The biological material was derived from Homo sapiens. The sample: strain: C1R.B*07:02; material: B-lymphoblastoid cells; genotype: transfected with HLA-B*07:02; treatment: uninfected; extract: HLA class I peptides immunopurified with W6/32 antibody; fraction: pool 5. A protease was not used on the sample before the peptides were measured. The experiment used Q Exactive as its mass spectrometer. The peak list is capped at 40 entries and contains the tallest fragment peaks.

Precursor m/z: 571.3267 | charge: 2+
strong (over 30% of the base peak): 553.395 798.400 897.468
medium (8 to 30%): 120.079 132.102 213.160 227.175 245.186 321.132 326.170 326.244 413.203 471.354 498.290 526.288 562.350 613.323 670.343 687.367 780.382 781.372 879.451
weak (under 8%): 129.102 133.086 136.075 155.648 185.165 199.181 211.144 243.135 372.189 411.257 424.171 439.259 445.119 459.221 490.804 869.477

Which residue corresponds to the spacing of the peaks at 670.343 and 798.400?
A gap of 128.057 fits glutamine (Q), residue mass 128.059.

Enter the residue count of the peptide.
Residues: 11.

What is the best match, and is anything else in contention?
SPIDISGQVIL, confident, 99%

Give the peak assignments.
132.102: y1
185.165: int(VI-CO)
211.144: int(PI)
213.160: int(VI)
227.175: y2-H2O
245.186: y2
326.170: int(PID)
326.244: y3-H2O
372.189: int(SGQV)
413.203: b4
439.259: int(PIDI)
498.290: a5
526.288: b5
613.323: b6
670.343: b7
781.372: b8-NH3
798.400: b8
869.477: a9
879.451: b9-H2O
897.468: b9